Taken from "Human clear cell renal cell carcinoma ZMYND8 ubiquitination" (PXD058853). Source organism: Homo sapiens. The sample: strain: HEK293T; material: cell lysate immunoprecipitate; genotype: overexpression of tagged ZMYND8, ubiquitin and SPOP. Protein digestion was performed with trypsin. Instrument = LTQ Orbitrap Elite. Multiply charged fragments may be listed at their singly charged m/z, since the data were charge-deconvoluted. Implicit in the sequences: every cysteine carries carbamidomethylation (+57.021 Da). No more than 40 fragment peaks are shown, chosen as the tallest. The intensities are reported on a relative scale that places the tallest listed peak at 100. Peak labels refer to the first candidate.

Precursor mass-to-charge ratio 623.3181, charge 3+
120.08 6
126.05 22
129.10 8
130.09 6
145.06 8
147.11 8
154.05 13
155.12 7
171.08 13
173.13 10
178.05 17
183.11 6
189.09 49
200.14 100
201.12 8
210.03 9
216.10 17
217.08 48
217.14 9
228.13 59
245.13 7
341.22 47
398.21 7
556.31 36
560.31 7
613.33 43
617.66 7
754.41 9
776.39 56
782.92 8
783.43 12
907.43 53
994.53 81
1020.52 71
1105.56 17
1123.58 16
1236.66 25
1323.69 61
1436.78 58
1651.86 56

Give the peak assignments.
147.11: y1 +K, 560.31: y5, 994.53: y9, 1123.58: y10 +E, 1236.66: y11 +L, 1323.69: y12 +S, 1436.78: y13 +L, 754.41: y14(2+) +A, 782.92: y15(2+) +G, 1651.86: y16 +S, 217.08: b2 +SE, 129.10: y1-H2O, 130.09: y1-NH3, 1105.56: y10-H2O, 189.09: a2, 145.06: internal-SG, 173.13: internal-LS-CO, 183.11: internal-LS-H2O, 201.12: internal-LS, 216.10: internal-SGA, 783.43: y15(2+) iso1

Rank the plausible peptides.
1. SESGALSLEPSHIGDLQK | confident, 99%